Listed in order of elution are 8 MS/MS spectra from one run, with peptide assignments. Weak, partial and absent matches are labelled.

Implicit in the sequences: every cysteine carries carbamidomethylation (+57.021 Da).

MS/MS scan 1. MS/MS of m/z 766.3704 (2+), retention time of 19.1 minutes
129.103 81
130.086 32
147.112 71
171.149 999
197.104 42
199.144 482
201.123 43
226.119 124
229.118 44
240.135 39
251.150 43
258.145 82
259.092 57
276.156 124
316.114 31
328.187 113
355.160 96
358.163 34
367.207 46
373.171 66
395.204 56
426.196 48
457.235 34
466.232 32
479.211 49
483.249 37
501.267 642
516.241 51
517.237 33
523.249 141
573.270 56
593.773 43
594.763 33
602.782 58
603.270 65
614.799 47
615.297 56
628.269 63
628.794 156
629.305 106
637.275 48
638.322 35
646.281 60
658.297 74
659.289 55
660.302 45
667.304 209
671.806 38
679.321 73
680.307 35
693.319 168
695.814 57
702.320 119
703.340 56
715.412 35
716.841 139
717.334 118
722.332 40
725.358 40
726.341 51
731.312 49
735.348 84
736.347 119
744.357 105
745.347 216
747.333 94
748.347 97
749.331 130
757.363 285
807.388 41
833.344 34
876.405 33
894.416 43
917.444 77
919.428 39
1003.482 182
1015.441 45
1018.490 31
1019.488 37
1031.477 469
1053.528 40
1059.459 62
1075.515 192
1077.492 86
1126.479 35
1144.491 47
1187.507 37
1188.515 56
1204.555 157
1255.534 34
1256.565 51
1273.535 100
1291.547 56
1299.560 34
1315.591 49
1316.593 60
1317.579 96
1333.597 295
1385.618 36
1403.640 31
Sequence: unidentified

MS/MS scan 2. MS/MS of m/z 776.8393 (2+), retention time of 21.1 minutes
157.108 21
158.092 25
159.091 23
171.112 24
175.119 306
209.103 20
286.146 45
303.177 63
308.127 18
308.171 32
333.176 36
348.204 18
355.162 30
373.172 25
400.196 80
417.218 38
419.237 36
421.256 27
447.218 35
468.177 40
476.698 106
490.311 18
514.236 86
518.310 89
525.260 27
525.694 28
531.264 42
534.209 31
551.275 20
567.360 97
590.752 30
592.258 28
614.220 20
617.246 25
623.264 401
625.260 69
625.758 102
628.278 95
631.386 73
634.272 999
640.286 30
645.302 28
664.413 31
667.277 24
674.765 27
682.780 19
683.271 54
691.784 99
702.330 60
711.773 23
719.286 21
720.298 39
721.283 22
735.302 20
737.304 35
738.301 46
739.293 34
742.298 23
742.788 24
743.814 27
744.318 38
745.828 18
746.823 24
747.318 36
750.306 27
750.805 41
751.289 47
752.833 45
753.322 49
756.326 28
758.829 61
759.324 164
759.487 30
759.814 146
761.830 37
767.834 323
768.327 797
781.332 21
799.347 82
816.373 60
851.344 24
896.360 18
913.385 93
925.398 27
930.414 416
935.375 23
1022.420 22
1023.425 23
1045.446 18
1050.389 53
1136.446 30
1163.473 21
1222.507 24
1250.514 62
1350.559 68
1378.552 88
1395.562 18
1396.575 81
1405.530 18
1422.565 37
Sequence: no reliable match

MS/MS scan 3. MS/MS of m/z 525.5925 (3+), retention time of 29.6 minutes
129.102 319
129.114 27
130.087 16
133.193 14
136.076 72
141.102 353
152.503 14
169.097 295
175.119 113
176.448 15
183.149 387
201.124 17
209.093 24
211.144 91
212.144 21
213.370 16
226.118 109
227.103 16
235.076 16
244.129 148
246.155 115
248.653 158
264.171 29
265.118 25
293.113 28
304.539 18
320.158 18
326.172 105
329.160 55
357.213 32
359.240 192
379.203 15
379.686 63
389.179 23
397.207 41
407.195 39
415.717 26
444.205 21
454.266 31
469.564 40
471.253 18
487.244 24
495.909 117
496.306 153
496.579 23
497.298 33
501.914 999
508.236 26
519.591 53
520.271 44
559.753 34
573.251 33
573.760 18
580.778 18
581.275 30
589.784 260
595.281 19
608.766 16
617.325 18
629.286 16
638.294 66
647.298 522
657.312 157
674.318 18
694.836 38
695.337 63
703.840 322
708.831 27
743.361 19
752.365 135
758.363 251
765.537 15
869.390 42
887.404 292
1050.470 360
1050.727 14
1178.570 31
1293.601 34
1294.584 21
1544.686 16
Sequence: no reliable match

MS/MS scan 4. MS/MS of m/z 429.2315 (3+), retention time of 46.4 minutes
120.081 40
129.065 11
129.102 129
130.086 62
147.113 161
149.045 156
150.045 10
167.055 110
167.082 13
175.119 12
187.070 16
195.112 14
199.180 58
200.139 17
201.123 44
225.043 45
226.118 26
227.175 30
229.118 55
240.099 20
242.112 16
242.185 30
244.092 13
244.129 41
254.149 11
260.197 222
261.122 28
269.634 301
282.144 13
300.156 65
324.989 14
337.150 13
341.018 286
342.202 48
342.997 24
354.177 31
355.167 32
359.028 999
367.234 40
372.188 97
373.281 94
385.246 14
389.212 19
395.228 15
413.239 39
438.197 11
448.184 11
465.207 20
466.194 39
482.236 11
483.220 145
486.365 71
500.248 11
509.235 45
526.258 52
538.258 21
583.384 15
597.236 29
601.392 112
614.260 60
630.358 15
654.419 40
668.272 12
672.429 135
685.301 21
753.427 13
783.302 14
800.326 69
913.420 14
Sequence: KDQQ(-nh3)MADLILK
Estimated confidence: moderate, 70%
Other contenders: other - very low, 30%
Fragment annotation:
260.20,y2
147.11,y1
483.22,b4
672.43,y6
129.10,y1-H2O
601.39,y5
372.19,b3
373.28,y3
486.37,y4
800.33,b7
300.16,int(ADL)
130.09,y1-NH3
614.26,b5
342.20,int(DLI)
244.13,b2
654.42,y6-H2O
413.24,int(ADLI)
466.19,b4-NH3
354.18,b3-H2O
242.19,y2-H2O
597.24,b5-NH3
226.12,b2-H2O
685.30,b6
465.21,b4-H2O
242.11,b4 2+
583.38,y5-H2O
783.30,b7-NH3
668.27,b6-NH3

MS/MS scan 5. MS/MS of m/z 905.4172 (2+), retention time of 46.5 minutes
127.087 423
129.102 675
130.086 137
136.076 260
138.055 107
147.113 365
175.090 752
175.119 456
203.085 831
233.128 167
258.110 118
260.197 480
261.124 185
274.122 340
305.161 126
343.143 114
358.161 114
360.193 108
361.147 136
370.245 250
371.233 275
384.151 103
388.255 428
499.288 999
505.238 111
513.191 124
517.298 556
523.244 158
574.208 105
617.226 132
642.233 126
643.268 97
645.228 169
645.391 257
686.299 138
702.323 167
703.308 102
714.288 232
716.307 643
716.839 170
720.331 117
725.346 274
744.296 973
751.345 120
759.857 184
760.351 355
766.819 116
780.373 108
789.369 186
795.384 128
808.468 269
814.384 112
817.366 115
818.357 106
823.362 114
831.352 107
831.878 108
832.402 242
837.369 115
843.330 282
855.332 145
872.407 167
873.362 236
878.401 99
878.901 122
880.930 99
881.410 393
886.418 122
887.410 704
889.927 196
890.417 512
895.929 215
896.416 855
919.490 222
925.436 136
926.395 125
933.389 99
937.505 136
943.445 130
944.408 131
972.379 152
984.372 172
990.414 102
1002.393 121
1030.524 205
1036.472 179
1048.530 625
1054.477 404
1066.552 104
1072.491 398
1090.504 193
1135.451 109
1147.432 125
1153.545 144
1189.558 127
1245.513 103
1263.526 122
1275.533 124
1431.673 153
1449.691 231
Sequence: AMASPYVEEYKEQLK, carrying an aluminium ion in place of three protons (+23.958 Da) at an undetermined site
Estimated confidence: high, 90%
Other contenders: -
Fragment annotation:
499.29,y4-H2O
896.42,prec-H2O 2+
203.09,b2
175.09,a2
129.10,y1-H2O
517.30,y4
260.20,y2
388.26,y3
1072.49,y8-H2O
147.11,y1
760.35,y12-NH3 2+
274.12,b3
371.23,y3-NH3
725.35,y11 2+
808.47,y6
136.08,immonium Y
645.39,y5
370.25,y3-H2O
1449.69,y11
919.49,y7-H2O
1090.50,y8
261.12,int(PY)
759.86,y12-H2O 2+
984.37,b9-H2O
716.84,y11-NH3 2+
233.13,int(PY-CO)
702.32,b7-H2O
1431.67,y11-H2O
855.33,b8-H2O
130.09,y1-NH3
361.15,b4
937.51,y7
795.38,y13-H2O 2+
1189.56,y9
642.23,int(PYVE(al)E)
1147.43,b10-H2O
513.19,int(PYVE(al))
1275.53,b11-H2O
1002.39,b9
258.11,int(EQ)
720.33,b7
766.82,b13-H2O 2+
343.14,b4-H2O
823.36,b14-H2O 2+
360.19,int(PYV)
574.21,int(E(al)EYK)

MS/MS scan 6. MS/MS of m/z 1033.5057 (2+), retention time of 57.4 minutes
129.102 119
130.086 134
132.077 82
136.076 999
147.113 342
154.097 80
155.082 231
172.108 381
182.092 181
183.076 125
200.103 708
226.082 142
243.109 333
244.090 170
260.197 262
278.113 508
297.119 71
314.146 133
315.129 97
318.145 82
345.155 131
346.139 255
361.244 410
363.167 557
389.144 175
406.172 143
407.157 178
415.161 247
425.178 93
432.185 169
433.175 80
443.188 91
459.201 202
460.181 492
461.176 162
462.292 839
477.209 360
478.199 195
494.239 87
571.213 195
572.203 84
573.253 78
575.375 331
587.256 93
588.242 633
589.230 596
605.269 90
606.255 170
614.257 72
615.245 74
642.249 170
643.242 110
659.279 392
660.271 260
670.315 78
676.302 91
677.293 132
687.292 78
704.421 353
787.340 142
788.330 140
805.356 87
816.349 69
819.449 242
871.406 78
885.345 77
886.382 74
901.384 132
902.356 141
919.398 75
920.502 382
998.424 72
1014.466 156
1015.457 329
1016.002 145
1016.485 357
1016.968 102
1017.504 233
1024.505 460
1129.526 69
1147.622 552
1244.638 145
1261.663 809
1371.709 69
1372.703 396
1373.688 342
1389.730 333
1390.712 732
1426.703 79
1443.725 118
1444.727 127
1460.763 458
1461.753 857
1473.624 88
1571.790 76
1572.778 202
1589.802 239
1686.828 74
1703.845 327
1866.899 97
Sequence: QAYNQ(deam)AQNINTDEITTLK
Estimated confidence: moderate, 75%
Other contenders: QAYNQAQ(deam)NINTDEITTLK - very low, 5%; other - very low, 20%
Positional isomers that this scan does not fully resolve.
Fragment annotation, assuming the first:
136.08,immonium Y
462.29,y4
1261.66,y11
200.10,b2
588.24,b5-H2O
589.23,b5-NH3
363.17,b3
1147.62,y10
278.11,int(YN)
460.18,b4-NH3
1024.51,prec-H2O 2+
1460.76,y13
361.24,y3
1372.70,y12-NH3
659.28,b6-H2O
920.50,y8
172.11,a2
477.21,b4
704.42,y6
147.11,y1
243.11,int(QN)
1389.73,y12
575.38,y5
1015.46,b9-NH3
1703.85,y15
260.20,y2
660.27,b6-NH3
346.14,b3-NH3
819.45,y7
1589.80,y14
1017.50,y9-NH3
1572.78,y14-NH3
459.20,b4-H2O
182.09,b2-H2O
407.16,int(YNQ(deam))
244.09,int(NQ(deam))
606.26,b5
1014.47,b9-H2O
1244.64,y11-NH3
787.34,b7-H2O
902.36,b8-NH3
788.33,b7-NH3
130.09,y1-NH3
314.15,int(AQN)
677.29,b6
901.38,b8-H2O
345.16,b3-H2O
1444.73,y13-NH3 isotope
183.08,b2-NH3
129.10,y1-H2O
1443.73,y13-NH3
1866.90,y16
315.13,int(NQ(deam)A)
443.19,int(NQ(deam)AQ)
1473.62,b13-H2O
805.36,b7
1571.79,y14-H2O
919.40,b8
1686.83,y15-NH3
1371.71,y12-H2O

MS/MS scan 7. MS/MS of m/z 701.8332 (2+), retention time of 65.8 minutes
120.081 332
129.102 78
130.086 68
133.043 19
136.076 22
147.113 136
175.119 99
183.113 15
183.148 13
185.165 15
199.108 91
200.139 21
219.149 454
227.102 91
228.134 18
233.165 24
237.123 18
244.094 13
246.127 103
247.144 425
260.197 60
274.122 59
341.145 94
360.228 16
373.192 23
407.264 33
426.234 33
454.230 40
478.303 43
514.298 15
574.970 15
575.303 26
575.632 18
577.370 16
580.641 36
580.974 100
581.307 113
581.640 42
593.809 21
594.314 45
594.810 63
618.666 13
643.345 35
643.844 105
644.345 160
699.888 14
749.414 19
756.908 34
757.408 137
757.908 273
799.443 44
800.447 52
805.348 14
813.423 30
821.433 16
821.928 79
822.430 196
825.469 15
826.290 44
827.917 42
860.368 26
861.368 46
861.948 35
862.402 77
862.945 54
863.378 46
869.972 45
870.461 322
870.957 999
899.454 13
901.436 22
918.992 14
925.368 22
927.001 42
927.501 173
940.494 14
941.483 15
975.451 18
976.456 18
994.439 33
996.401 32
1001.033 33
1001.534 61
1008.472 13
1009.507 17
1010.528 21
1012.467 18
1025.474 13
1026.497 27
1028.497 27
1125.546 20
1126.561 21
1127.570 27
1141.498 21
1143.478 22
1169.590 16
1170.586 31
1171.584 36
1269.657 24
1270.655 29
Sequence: CLVEGAGDVAFIK with an aluminium ion in place of three protons (+23.958 Da); the site is not settled
Estimated confidence: moderate, 75%
Other contenders: other - very low, 25%
Fragment annotation:
120.08,immonium F
147.11,y1
246.13,a2
129.10,y1-H2O
130.09,y1-NH3
260.20,y2
274.12,b2
826.29,b8
478.30,y4
407.26,y3
996.40,b10
373.19,b3
901.44,y9
925.37,b9
1143.48,b11
133.04,a1
1012.47,y10-H2O
577.37,y5

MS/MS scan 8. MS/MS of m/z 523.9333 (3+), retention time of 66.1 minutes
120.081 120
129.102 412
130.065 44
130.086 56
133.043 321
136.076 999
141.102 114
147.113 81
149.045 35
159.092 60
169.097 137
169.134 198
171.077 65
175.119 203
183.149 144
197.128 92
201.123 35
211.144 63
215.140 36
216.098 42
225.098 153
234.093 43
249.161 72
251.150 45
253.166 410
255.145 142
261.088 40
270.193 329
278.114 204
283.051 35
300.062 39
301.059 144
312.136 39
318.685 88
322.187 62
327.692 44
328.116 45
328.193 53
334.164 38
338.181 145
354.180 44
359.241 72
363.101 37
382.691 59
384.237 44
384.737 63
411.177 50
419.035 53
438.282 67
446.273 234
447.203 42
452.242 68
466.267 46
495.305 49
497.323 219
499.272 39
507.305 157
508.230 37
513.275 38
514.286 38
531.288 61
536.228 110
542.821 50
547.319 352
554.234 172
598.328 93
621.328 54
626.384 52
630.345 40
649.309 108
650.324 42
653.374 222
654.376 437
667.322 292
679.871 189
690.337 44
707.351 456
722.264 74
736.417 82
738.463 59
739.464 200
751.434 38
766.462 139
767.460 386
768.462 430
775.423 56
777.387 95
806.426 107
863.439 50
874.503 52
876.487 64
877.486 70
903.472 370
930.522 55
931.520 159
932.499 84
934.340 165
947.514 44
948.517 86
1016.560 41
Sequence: (ac)-TWSHLPVCTSALR
Estimated confidence: moderate, 75%
Other contenders: other - very low, 25%
Fragment annotation:
707.35,y6
903.47,y8
547.32,y5
270.19,y2-H2O
133.04,immonium C(cam)
667.32,b5
446.27,y4
175.12,y1
554.23,b4
338.18,int(SHL)
536.23,b4-H2O
649.31,b5-H2O
806.43,y7
359.24,y3
452.24,y8 2+
159.09,immonium W
382.69,b6 2+
411.18,int(WSH)
863.44,b7
354.18,y6 2+
1016.56,y9
312.14,b2-H2O
334.16,b5 2+

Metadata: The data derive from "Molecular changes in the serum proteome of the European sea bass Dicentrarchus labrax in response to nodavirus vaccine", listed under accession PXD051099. Sampled organism(s): Dicentrarchus labrax. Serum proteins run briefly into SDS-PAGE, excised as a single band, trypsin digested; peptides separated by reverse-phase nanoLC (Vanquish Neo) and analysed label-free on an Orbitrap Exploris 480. The sample: material: blood serum. Proteins were proteolysed with trypsin. The instrument in this experiment was Orbitrap Exploris 480.